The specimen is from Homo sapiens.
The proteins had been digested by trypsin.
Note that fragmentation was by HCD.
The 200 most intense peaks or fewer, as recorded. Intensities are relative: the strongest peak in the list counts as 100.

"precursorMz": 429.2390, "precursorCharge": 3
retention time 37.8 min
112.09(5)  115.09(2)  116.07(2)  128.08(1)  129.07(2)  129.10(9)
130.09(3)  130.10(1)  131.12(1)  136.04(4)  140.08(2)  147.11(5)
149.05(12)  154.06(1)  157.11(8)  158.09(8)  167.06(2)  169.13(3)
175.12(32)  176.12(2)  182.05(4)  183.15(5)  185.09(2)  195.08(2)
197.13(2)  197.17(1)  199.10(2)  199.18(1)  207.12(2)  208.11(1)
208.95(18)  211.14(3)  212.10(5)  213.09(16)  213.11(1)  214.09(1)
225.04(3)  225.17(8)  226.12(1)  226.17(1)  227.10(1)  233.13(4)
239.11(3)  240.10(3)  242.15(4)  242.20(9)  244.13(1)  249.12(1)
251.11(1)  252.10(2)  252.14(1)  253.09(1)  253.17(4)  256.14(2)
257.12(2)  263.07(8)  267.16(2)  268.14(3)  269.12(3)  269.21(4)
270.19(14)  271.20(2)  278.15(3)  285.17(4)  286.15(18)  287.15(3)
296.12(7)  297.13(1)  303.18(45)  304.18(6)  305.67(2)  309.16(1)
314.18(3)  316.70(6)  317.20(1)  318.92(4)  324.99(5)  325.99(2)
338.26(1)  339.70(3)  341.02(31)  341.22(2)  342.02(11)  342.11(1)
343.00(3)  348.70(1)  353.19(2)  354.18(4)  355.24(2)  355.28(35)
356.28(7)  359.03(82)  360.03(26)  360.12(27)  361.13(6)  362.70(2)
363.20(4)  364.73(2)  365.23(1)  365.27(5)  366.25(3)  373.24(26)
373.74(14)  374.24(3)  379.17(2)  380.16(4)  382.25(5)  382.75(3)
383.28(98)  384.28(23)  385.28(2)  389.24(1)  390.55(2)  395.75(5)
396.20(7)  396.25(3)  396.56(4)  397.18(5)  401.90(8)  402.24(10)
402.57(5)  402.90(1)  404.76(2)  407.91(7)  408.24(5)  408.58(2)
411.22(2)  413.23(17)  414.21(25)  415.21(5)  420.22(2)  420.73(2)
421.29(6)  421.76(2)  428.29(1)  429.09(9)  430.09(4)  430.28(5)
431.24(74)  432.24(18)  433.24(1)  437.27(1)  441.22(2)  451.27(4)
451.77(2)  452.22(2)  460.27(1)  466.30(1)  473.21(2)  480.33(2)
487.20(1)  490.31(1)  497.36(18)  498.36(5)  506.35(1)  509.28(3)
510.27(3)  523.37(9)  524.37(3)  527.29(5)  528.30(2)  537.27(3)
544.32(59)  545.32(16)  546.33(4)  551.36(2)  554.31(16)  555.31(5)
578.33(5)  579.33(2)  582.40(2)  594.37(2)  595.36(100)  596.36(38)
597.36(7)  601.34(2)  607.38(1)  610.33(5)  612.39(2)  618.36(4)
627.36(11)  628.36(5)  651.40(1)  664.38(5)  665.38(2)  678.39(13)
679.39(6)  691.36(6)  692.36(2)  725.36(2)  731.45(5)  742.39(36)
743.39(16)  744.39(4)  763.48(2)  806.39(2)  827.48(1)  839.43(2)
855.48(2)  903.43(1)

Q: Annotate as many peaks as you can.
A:
175.12	y1 +R
303.18	y2 +Q
431.24	y3 +Q
544.32	y4 +L
691.36	y5 +M(ox)
806.39	y6 +D
903.43	y7 +P
452.22	y7++
270.19	b2 +RI
383.28	b3 +L
480.33	b4 +P
595.36	b5 +D
742.39	b6 +M(ox)
855.48	b7 +L
157.11	y1-H2O
158.09	y1-NH3
285.17	y2-H2O
286.15	y2-NH3
413.23	y3-H2O
414.21	y3-NH3
527.29	y4-NH3
627.36	y5-CH4SO
420.22	y7-CH4SO++
253.17	b2-NH3
365.27	b3-H2O
366.25	b3-NH3
578.33	b5-NH3
678.39	b6-CH4SO
725.36	b6-NH3
362.70	b6-H2O++
242.20	a2
355.28	a3
827.48	a7
407.91	p-CH4SO+++
183.15	int LP-CO
185.09	int PD-CO
211.14	int LP
213.09	int PD
242.15	int LQ
257.12	int QQ
263.07	int DM(ox)
360.12	int PDM(ox)
473.21	int LPDM(ox)
112.09	imm. R-NH3
176.12	y1 M+1
214.09	int PD M+1
271.20	b2 M+1
287.15	y2-NH3 M+1
304.18	y2 M+1
356.28	a3 M+1
361.13	int PDM(ox) M+1
384.28	b3 M+1
385.28	b3 M+2
408.24	p-CH4SO+++ M+1
408.58	p-CH4SO+++ M+2
415.21	y3-NH3 M+1
432.24	y3 M+1
433.24	y3 M+2
528.30	y4-NH3 M+1
545.32	y4 M+1
546.33	y4 M+2
579.33	b5-NH3 M+1
596.36	b5 M+1
597.36	b5 M+2
628.36	y5-CH4SO M+1
679.39	b6-CH4SO M+1
692.36	y5 M+1
743.39	b6 M+1
744.39	b6 M+2

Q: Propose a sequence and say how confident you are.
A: RILPDM(ox)LQQR (confidence 99%)